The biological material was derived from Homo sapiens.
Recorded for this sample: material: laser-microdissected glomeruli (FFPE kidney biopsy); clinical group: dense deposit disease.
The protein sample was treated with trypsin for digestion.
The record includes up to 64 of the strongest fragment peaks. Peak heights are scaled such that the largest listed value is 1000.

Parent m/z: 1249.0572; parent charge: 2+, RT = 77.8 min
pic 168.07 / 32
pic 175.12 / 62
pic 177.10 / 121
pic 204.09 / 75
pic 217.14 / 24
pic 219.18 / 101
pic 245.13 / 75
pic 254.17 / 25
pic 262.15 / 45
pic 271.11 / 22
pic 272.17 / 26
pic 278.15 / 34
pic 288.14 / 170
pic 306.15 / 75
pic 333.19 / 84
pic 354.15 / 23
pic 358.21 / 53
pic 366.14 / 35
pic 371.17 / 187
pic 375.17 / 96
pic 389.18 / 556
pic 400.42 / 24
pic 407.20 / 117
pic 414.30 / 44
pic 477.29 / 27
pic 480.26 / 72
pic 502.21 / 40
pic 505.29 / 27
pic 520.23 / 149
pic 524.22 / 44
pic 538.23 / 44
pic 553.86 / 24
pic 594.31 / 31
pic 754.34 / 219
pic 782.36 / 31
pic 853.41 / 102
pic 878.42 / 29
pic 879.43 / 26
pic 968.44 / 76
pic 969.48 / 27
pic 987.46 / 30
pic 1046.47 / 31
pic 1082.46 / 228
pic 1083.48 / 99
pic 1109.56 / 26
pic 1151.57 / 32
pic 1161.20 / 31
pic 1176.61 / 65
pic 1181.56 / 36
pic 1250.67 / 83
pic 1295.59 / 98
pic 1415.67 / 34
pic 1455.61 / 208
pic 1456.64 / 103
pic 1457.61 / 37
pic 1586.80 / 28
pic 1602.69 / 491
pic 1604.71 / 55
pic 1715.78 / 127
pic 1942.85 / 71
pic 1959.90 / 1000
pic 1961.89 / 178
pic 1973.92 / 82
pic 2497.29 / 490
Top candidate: [+57.0215]-FTTMPFLFC[+57.0215]NVNDVC[+57.0215]NFASR, more likely than not
Ion assignments: 175.12 y1, 177.10 a1, 245.13 y2-NH3, 262.15 y2, 278.15 a2, 288.14 b2-H2O, 306.15 b2, 333.19 y3, 358.21 int PFL, 389.18 b3-H2O, 407.20 b3, 480.26 y4, 505.29 int PFLF, 520.23 b4-H2O, 538.23 b4, 594.31 y5, 754.34 y6, 782.36 b6, 853.41 y7, 968.44 y8, 1082.46 y9, 1181.56 y10, 1295.59 y11, 1415.67 b11, 1455.61 y12, 1602.69 y13, 1715.78 y14, 1942.85 y16-NH3, 1959.90 y16